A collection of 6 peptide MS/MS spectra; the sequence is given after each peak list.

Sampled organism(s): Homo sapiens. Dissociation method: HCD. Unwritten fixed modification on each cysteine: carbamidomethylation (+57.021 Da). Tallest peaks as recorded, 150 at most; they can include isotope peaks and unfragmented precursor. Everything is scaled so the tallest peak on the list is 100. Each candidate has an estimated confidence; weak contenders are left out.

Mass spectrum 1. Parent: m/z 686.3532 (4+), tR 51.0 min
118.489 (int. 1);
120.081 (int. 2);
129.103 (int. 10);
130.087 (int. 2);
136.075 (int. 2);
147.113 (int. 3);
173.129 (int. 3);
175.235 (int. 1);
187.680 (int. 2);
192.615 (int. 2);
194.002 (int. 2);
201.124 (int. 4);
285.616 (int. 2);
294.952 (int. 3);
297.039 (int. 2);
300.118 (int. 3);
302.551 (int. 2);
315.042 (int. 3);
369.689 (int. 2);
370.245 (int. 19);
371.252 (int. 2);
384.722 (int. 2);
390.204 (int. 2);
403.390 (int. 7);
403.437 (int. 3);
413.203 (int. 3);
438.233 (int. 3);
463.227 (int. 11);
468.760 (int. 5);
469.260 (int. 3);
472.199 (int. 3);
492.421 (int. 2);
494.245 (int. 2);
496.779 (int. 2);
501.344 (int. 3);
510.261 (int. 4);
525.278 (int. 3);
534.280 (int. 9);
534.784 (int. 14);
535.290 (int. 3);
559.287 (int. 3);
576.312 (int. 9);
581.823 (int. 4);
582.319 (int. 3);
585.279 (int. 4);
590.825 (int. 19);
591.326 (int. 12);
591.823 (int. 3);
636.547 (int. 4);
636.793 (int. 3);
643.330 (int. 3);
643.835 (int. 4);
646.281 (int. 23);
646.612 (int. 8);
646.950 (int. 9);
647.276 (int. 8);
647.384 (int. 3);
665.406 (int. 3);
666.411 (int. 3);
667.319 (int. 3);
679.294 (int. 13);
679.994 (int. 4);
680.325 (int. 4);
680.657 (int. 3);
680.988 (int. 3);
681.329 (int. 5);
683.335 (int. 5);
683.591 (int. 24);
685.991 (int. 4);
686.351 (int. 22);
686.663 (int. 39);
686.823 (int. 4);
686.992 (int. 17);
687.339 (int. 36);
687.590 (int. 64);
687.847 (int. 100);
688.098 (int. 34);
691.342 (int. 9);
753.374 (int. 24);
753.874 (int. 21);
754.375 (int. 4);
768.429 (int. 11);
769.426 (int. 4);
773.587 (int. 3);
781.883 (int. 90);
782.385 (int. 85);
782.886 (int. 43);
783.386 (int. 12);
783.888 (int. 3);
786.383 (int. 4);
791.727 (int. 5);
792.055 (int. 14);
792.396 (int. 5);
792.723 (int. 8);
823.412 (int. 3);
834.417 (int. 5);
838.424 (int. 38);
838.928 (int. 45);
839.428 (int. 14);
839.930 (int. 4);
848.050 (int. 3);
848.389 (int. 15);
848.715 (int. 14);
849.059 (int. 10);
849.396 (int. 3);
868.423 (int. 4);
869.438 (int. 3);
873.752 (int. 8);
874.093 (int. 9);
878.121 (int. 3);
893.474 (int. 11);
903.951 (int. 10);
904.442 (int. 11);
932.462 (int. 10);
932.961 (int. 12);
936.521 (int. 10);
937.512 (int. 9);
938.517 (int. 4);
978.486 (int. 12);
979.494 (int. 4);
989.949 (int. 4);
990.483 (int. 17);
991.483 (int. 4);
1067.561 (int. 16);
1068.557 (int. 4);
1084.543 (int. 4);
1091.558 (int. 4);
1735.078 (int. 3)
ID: KQIPPTVDGMLGGYGHISSIDINSSR, 99%
Elemental formula: C118H192N34O39S
Source protein: N-terminal Xaa-Pro-Lys N-methyltransferase 1 (NTMT1, Q9BV86)
Protein's organism: Homo sapiens
Interpreted peaks: 463.227 = y4; 576.312 = y5; 691.342 = y6; 978.486 = y9; 1091.558 = y10; 643.330 = y12^2; 753.374 = y14^2; 781.883 = y15^2; 838.424 = y16^2; 559.287 = y16^3; 903.951 = y17^2; 932.462 = y18^2; 791.727 = y23^3; 370.245 = b3; 665.406 = b6; 936.521 = b9; 468.760 = b9^2; 1067.561 = b10; 534.280 = b10^2; 590.825 = b11^2; 120.081 = b2-H2O^2; 647.384 = b6-H2O; 525.278 = b10-H2O^2; 581.823 = b11-H2O^2; 686.351 = prec^4; 173.129 = int TV-CO; 201.124 = int TV; 413.203 = int PTVD; 510.261 = int PPTVD; 136.075 = immonium Y; 371.252 = b3 13C; 469.260 = b9^2 13C; 582.319 = b11-H2O^2 13C; 591.326 = b11^2 13C; 591.823 = b11^2 13C2; 643.835 = y12^2 13C; 753.874 = y14^2 13C; 754.375 = y14^2 13C2; 782.385 = y15^2 13C; 782.886 = y15^2 13C2; 783.386 = y15^2 13C3; 838.928 = y16^2 13C; 839.428 = y16^2 13C2; 839.930 = y16^2 13C3; 932.961 = y18^2 13C; 979.494 = y9 13C; 1068.557 = b10 13C

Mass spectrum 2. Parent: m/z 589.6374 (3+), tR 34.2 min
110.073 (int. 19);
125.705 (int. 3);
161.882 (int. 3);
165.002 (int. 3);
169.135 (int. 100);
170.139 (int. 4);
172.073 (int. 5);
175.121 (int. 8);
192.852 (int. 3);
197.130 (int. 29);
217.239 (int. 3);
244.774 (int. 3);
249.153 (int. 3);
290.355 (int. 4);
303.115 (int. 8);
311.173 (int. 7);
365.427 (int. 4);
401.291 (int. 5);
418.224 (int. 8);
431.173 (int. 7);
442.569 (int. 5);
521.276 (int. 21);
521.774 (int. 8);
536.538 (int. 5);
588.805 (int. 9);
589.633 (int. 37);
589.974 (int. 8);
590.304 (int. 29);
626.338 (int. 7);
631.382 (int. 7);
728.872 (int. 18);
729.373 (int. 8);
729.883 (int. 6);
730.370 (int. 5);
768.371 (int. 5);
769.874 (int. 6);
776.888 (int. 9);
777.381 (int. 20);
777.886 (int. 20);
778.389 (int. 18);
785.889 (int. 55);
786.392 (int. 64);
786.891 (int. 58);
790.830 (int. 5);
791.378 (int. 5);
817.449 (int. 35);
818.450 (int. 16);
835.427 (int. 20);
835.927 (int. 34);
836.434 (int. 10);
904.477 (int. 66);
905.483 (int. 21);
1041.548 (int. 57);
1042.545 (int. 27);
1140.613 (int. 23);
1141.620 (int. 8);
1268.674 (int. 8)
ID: PVNGMQVHSGETEILR, 99%
Elemental formula: C74H123N23O25S
Interpreted peaks: 175.121 = y1; 401.291 = y3; 631.382 = y5; 817.449 = y7; 904.477 = y8; 1041.548 = y9; 521.276 = y9^2; 1140.613 = y10; 1268.674 = y11; 728.872 = y13^2; 785.889 = y14^2; 835.427 = y15^2; 197.130 = b2; 311.173 = b3; 776.888 = y14-H2O^2; 777.381 = y14-NH3^2; 169.135 = a2; 172.073 = int NG; 303.115 = int NGM; 431.173 = int NGMQ; 110.073 = immonium H; 170.139 = a2 13C; 521.774 = y9^2 13C; 729.373 = y13^2 13C; 777.886 = y14-NH3^2 13C; 778.389 = y14-NH3^2 13C2; 786.392 = y14^2 13C; 786.891 = y14^2 13C2; 818.450 = y7 13C; 835.927 = y15^2 13C; 836.434 = y15^2 13C2; 905.483 = y8 13C; 1042.545 = y9 13C; 1141.620 = y10 13C

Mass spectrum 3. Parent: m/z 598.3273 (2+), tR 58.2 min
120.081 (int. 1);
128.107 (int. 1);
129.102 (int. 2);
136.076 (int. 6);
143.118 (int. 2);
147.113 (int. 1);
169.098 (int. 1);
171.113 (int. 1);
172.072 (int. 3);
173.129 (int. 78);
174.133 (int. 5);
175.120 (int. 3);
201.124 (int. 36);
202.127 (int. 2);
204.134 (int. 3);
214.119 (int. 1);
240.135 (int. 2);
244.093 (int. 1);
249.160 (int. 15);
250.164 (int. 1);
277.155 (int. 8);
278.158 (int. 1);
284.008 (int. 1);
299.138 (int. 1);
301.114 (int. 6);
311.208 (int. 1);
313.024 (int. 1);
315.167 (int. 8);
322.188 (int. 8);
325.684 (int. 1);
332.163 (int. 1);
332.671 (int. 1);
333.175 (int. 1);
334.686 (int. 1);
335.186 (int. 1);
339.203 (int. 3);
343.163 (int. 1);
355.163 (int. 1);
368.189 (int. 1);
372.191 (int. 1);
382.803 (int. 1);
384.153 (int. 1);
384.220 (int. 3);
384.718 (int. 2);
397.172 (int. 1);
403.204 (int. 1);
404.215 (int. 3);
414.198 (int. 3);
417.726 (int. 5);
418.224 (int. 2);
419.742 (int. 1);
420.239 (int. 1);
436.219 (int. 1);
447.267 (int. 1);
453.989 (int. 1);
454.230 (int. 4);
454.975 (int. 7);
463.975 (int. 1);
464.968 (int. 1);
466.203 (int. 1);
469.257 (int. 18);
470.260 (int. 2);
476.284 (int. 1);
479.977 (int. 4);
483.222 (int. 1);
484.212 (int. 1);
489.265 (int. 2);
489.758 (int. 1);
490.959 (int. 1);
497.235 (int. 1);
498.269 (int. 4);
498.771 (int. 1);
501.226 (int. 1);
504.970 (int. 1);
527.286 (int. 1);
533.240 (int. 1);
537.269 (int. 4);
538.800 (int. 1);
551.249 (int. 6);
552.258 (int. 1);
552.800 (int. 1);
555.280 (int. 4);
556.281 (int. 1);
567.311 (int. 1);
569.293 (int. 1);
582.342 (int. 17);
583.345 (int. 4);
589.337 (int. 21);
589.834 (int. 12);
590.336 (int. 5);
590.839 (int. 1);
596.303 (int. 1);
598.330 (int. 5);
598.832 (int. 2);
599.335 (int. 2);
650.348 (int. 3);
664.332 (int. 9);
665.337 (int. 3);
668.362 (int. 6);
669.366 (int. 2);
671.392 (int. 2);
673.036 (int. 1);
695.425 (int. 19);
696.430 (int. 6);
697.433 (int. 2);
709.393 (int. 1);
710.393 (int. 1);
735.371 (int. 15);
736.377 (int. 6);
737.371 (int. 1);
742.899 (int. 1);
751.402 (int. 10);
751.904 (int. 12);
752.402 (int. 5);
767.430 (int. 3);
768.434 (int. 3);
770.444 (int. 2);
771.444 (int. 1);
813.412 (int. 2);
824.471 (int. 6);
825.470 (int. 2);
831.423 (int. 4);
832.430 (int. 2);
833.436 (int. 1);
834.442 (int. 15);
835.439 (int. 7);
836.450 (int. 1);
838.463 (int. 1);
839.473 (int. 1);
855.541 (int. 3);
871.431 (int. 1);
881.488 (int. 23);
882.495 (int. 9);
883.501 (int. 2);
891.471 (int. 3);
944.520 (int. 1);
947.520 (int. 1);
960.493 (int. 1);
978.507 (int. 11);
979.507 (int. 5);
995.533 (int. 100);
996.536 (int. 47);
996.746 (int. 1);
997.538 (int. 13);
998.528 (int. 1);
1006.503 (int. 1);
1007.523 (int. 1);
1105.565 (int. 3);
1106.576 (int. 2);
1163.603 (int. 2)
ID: TVNGELLFFR, 99%
Elemental formula: C56H86N14O15
Source protein: Malignant T-cell-amplified sequence 1 (MCTS1, Q9ULC4)
Protein's organism: Homo sapiens
Interpreted peaks: 175.120 = y1; 322.188 = y2; 469.257 = y3; 582.342 = y4; 695.425 = y5; 824.471 = y6; 881.488 = y7; 995.533 = y8; 498.269 = y8^2; 201.124 = b2; 315.167 = b3; 372.191 = b4; 501.226 = b5; 978.507 = y8-NH3; 489.265 = y8-H2O^2; 489.758 = y8-NH3^2; 538.800 = y9-H2O^2; 355.163 = b4-NH3; 483.222 = b5-H2O; 596.303 = b6-H2O; 709.393 = b7-H2O; 173.129 = a2; 598.330 = prec^2; 172.072 = int NG; 214.119 = int VN; 301.114 = int NGE; 414.198 = int NGEL; 120.081 = immonium F; 174.133 = a2 13C; 202.127 = b2 13C; 470.260 = y3 13C; 498.771 = y8^2 13C; 583.345 = y4 13C; 598.832 = prec^2 13C; 599.335 = prec^2 13C2; 696.430 = y5 13C; 697.433 = y5 13C2; 710.393 = b7-H2O 13C; 825.470 = y6 13C; 882.495 = y7 13C; 883.501 = y7 13C2; 979.507 = y8-NH3 13C; 996.536 = y8 13C; 997.538 = y8 13C2

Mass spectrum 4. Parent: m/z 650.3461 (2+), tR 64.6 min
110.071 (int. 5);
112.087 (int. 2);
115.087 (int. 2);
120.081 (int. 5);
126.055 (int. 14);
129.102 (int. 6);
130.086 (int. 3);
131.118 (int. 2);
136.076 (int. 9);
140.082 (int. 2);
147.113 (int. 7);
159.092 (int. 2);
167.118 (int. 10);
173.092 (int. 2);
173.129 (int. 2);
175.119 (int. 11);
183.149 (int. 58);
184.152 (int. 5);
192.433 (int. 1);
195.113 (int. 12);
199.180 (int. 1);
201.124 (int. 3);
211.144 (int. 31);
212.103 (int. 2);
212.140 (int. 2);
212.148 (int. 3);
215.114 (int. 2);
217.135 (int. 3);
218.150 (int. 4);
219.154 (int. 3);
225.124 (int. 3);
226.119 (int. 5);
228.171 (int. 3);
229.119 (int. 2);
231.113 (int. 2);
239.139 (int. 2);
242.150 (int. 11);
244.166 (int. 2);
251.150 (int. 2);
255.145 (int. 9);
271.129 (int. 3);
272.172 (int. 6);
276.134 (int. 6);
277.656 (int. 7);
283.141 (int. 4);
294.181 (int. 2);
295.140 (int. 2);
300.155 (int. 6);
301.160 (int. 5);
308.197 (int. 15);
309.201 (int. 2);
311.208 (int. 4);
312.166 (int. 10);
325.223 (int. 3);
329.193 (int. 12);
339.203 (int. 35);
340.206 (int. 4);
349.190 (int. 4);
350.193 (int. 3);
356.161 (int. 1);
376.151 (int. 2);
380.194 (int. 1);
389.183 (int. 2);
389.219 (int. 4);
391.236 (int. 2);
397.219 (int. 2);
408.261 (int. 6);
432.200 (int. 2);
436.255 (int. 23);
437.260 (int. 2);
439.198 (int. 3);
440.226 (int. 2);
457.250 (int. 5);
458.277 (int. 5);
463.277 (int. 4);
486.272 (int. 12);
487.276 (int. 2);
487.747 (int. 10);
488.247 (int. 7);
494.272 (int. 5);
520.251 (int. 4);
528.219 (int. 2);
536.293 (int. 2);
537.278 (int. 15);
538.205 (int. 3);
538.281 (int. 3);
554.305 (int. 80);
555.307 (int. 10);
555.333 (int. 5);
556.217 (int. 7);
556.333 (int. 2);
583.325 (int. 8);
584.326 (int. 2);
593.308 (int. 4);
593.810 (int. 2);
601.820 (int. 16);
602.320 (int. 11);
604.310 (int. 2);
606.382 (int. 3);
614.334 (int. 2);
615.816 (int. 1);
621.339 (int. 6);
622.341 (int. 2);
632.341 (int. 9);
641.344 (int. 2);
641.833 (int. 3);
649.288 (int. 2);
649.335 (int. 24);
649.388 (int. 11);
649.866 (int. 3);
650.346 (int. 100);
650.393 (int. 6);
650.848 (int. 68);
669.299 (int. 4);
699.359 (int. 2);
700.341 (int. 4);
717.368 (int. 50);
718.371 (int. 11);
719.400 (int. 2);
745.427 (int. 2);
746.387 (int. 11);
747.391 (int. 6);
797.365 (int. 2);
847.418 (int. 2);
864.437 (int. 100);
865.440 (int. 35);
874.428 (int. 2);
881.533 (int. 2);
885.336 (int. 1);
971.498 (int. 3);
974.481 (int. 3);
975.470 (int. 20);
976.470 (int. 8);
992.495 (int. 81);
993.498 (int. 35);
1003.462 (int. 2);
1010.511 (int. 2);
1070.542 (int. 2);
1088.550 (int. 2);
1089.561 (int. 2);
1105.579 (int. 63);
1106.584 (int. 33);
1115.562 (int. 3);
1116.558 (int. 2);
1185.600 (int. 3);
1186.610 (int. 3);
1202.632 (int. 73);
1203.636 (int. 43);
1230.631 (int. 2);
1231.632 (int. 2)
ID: PPLQFYPQGPR, 99%
Elemental formula: C62H90N16O15
Source protein: Amine oxidase [copper-containing] 3 (AOC3, Q16853)
Protein's organism: Homo sapiens
Interpreted peaks: 175.119 = y1; 272.172 = y2; 329.193 = y3; 457.250 = y4; 554.305 = y5; 277.656 = y5^2; 717.368 = y6; 864.437 = y7; 992.495 = y8; 1105.579 = y9; 1202.632 = y10; 601.820 = y10^2; 195.113 = b2; 308.197 = b3; 436.255 = b4; 583.325 = b5; 746.387 = b6; 971.498 = b8; 255.145 = y2-NH3; 312.166 = y3-NH3; 440.226 = y4-NH3; 537.278 = y5-NH3; 700.341 = y6-NH3; 847.418 = y7-NH3; 975.470 = y8-NH3; 1088.550 = y9-NH3; 1185.600 = y10-NH3; 593.308 = y10-NH3^2; 1010.511 = b9-H2O; 167.118 = a2; 408.261 = a4; 555.333 = a5; 641.344 = prec-H2O^2; 641.833 = prec-NH3^2; 650.346 = prec^2; 183.149 = int PL-CO; 211.144 = int PL; 226.119 = int PQ; 242.150 = int LQ; 276.134 = int QF; 283.141 = int PQG; 339.203 = int PLQ; 380.194 = int PQGP; 389.183 = int YPQ; 389.219 = int LQF; 439.198 = int QFY; 486.272 = int PLQF; 649.335 = int PLQFY; 112.087 = immonium R-NH3; 120.081 = immonium F; 136.076 = immonium Y; 184.152 = int PL-CO 13C; 212.148 = int PL 13C; 309.201 = b3 13C; 340.206 = int PLQ 13C; 437.260 = b4 13C; 487.276 = int PLQF 13C; 538.281 = y5-NH3 13C; 555.307 = y5 13C; 556.333 = a5 13C; 584.326 = b5 13C; 593.810 = y10-NH3^2 13C; 602.320 = y10^2 13C; 650.848 = prec^2 13C; 718.371 = y6 13C; 747.391 = b6 13C; 865.440 = y7 13C; 976.470 = y8-NH3 13C; 993.498 = y8 13C; 1089.561 = y9-NH3 13C; 1106.584 = y9 13C; 1186.610 = y10-NH3 13C; 1203.636 = y10 13C

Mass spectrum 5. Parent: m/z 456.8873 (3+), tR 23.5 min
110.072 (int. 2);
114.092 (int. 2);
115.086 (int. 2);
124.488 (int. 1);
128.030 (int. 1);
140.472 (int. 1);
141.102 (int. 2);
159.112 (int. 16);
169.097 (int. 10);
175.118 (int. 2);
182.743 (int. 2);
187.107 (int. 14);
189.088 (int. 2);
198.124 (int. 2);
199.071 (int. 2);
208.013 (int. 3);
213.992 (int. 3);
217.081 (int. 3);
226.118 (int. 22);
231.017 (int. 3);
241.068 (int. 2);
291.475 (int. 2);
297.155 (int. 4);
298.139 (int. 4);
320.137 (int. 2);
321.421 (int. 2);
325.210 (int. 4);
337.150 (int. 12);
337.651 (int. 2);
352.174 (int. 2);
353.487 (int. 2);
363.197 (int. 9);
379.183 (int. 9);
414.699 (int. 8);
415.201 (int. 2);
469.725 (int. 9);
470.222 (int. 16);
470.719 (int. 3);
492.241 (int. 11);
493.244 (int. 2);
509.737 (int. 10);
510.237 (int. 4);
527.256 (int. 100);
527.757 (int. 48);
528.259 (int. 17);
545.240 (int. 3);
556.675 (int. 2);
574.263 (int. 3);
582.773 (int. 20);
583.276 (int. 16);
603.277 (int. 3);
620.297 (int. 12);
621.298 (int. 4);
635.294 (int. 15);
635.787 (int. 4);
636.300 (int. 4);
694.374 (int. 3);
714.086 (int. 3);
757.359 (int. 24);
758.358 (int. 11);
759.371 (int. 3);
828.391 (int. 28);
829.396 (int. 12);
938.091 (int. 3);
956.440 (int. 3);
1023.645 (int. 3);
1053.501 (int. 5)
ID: VSEPQAHQESTR, 99%
Elemental formula: C55H89N19O22
Source protein: Sperm acrosome-associated protein 9 (SPACA9, Q96E40)
Protein's organism: Homo sapiens
Interpreted peaks: 175.118 = y1; 363.197 = y3; 492.241 = y4; 620.297 = y5; 757.359 = y6; 379.183 = y6^2; 828.391 = y7; 414.699 = y7^2; 956.440 = y8; 1053.501 = y9; 527.256 = y9^2; 635.294 = y11^2; 187.107 = b2; 603.277 = y5-NH3; 469.725 = y8-H2O^2; 470.222 = y8-NH3^2; 582.773 = y10-H2O^2; 169.097 = b2-H2O; 298.139 = b3-H2O; 159.112 = a2; 189.088 = int ST; 198.124 = int PQ-CO; 199.071 = int SE-H2O; 217.081 = int SE; 226.118 = int PQ; 297.155 = int PQA; 110.072 = immonium H; 415.201 = y7^2 13C; 470.719 = y8-NH3^2 13C; 493.244 = y4 13C; 527.757 = y9^2 13C; 528.259 = y9^2 13C2; 583.276 = y10-H2O^2 13C; 621.298 = y5 13C; 758.358 = y6 13C; 829.396 = y7 13C

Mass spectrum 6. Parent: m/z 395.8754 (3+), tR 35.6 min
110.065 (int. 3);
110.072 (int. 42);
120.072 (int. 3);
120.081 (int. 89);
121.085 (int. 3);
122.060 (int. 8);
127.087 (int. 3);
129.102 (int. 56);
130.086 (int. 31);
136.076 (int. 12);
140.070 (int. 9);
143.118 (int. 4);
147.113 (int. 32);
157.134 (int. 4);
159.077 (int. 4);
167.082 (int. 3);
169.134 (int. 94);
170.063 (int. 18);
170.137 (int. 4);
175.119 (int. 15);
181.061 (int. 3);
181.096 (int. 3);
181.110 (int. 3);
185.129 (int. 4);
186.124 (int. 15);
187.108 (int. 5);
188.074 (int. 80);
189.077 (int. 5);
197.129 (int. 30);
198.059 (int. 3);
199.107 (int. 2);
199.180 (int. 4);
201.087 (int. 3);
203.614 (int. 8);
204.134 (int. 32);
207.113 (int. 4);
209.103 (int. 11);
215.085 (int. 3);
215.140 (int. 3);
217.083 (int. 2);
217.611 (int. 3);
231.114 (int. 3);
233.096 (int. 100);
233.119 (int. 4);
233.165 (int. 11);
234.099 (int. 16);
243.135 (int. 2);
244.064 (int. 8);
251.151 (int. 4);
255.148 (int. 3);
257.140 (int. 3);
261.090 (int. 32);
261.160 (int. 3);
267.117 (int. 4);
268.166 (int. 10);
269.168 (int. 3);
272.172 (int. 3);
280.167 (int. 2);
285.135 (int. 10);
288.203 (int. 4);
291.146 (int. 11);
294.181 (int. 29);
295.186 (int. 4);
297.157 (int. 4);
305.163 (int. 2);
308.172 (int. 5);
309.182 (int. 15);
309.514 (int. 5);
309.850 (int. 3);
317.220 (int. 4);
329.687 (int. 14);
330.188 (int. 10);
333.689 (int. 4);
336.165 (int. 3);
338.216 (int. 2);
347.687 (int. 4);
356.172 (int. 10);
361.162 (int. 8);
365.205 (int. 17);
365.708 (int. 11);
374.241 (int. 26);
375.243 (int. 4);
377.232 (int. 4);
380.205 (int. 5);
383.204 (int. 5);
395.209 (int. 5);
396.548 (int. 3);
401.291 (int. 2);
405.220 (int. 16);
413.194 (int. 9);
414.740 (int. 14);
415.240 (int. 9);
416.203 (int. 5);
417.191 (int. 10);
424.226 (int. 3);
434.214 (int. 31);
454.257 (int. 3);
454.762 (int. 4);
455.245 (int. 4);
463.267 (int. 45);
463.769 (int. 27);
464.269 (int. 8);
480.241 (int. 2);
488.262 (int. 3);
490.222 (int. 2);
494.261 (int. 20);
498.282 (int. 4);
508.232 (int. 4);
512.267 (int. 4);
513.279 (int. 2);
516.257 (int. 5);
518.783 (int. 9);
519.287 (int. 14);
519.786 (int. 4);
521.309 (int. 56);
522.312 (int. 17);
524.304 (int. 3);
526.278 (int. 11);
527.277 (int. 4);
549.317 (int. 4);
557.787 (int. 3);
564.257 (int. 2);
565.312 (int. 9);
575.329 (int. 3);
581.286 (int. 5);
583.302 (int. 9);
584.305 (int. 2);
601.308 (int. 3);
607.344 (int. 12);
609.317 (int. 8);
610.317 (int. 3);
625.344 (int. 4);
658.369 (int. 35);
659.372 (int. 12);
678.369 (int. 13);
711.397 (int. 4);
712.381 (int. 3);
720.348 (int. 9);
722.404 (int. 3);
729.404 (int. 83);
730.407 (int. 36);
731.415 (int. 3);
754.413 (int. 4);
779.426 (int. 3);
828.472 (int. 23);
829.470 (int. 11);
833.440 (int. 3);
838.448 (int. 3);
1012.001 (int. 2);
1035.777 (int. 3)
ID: MEPVAHFGLGK, 99%
Elemental formula: C54H84N14O14S
Source protein: Cartilage acidic protein 1 (CRTAC1, Q9NQ79)
Protein's organism: Homo sapiens
Interpreted peaks: 147.113 = y1; 204.134 = y2; 317.220 = y3; 374.241 = y4; 521.309 = y5; 261.160 = y5^2; 658.369 = y6; 329.687 = y6^2; 729.404 = y7; 365.205 = y7^2; 828.472 = y8; 414.740 = y8^2; 463.267 = y9^2; 309.182 = y9^3; 261.090 = b2; 129.102 = y1-H2O; 130.086 = y1-NH3; 186.124 = y2-H2O; 187.108 = y2-NH3; 712.381 = y7-NH3; 518.783 = y10-H2O^2; 233.096 = a2; 169.134 = int PV-CO; 181.110 = int AH-CO; 197.129 = int PV; 209.103 = int AH; 257.140 = int HF-CO; 268.166 = int PVA; 285.135 = int HF; 308.172 = int VAH; 356.172 = int AHF; 413.194 = int AHFG; 609.317 = int PVAHFG; 110.072 = immonium H; 120.081 = immonium F; 121.085 = immonium F 13C; 170.137 = int PV-CO 13C; 234.099 = a2 13C; 269.168 = int PVA 13C; 309.514 = y9^3 13C; 309.850 = y9^3 13C2; 330.188 = y6^2 13C; 365.708 = y7^2 13C; 375.243 = y4 13C; 415.240 = y8^2 13C; 463.769 = y9^2 13C; 464.269 = y9^2 13C2; 522.312 = y5 13C; 610.317 = int PVAHFG 13C; 659.372 = y6 13C; 730.407 = y7 13C; 731.415 = y7 13C2; 829.470 = y8 13C